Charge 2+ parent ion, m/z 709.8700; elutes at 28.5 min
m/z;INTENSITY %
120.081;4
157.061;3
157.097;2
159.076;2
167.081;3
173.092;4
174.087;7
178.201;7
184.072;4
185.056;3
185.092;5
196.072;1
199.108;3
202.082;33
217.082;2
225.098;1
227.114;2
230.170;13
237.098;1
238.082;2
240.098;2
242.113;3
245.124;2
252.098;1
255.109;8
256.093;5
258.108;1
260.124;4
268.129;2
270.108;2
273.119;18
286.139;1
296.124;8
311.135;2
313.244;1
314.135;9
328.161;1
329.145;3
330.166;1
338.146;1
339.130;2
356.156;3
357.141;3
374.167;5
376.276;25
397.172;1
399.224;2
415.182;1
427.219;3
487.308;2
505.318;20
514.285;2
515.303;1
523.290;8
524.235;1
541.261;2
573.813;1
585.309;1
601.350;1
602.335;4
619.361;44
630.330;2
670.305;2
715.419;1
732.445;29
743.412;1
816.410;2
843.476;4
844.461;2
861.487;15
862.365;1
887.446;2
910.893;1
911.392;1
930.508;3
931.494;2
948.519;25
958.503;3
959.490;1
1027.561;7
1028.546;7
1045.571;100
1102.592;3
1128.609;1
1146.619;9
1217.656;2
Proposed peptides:
  NSATPSELNEK[TMT6plex] | 99%
Molecular formula: C56[13C]4H100N15[15N]O23
Theoretical neutral mass: 1417.7252 Da
Error: +0.2 ppm
Matched intensity: 89%
Species: Mus musculus
Order taken from the database: N1-S2
Peak labels: int PS-CO = 157.097, int SA = 159.076, int PS-H2O = 167.081, int AT = 173.092, a2 = 174.087, b2-H2O = 184.072, b2-NH3 = 185.056, int PS = 185.092, int TP = 199.108, b2 = 202.082, int SE = 217.082, cleaved tag = 230.170, int SAT-H2O = 242.113, a3 = 245.124, b3-H2O = 255.109, b3-NH3 = 256.093, int SAT = 260.124, int TPS-H2O = 268.129, b3 = 273.119, int TPS = 286.139, int PSE-H2O = 296.124, int PSE = 314.135, int SEL = 330.166, b4-H2O = 356.156, b4-NH3 = 357.141, b4 = 374.167, y1 = 376.276, int TPSE = 415.182, int PSEL = 427.219, y2-H2O = 487.308, y2 = 505.318, y7-H2O++ = 514.285, y7++ = 523.290, int PSELN = 541.261, y8++ = 573.813, y3-H2O = 601.350, y3-NH3 = 602.335, y3 = 619.361, int PSELNE = 670.305, y4-NH3 = 715.419, y4 = 732.445, y5-H2O = 843.476, y5-NH3 = 844.461, y5 = 861.487, y6-H2O = 930.508, y6-NH3 = 931.494, y6 = 948.519, y7-H2O = 1027.561, y7-NH3 = 1028.546, y7 = 1045.571, y8-H2O = 1128.609, y8 = 1146.619, y9 = 1217.656

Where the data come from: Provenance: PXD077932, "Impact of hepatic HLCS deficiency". The sample is from Mus musculus. Sample conditions: run type: fraction series; material: liver; genotype: Hlcs floxed; time: 24 h fasted; tmt mix: eGFP-injected control and iCre-injected Hlcs liver knockout; fraction: 16. Protease: trypsin. Mass spectrometer: Orbitrap Fusion Lumos. Fragmentation method: HCD.